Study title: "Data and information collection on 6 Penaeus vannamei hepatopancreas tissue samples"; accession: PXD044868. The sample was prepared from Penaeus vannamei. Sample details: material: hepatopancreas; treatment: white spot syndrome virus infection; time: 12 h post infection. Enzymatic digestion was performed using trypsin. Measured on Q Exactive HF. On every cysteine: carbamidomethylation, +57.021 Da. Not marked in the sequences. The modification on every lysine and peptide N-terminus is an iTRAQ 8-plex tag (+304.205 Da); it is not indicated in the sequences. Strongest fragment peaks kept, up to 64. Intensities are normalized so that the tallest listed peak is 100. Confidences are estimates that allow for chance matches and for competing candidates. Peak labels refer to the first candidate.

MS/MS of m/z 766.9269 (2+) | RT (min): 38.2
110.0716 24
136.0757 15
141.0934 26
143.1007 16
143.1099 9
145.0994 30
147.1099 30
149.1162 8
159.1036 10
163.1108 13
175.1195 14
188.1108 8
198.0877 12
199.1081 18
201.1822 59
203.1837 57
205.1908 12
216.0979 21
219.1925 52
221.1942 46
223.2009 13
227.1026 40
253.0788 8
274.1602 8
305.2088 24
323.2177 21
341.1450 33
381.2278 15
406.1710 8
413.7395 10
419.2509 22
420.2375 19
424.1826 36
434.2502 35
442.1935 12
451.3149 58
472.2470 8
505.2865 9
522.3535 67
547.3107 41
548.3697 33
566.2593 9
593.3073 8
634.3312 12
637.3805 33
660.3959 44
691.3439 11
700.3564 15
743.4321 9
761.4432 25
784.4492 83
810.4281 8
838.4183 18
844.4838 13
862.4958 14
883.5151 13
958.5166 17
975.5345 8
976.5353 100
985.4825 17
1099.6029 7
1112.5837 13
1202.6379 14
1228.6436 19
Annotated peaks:
| m/z | ion |
|---|---|
| 451.3149 | y1+ |
| 548.3697 | y2+ |
| 1099.6029 | y7+ |
| 434.2502 | b1+ |
| 505.2865 | b2+ |
| 634.3312 | b3+ |
| 691.3439 | b4+ |
| 838.4183 | b5+ |
| 985.4825 | b6+ |
| 810.4281 | a5+ |
| 305.2088 | cleaved tag |
Top candidate: EAEGFFPK, high, 90%
Chemical formula: C58[13C]14H109N15[15N]2O19 | Monoisotopic mass: 1531.8496 Da | Mass error: -6.8 ppm | Cleavages seen: 7 of 7 | Organism: Penaeus vannamei | Measured neutral mass: 1531.839 Da | Termini: one end was not made by the enzyme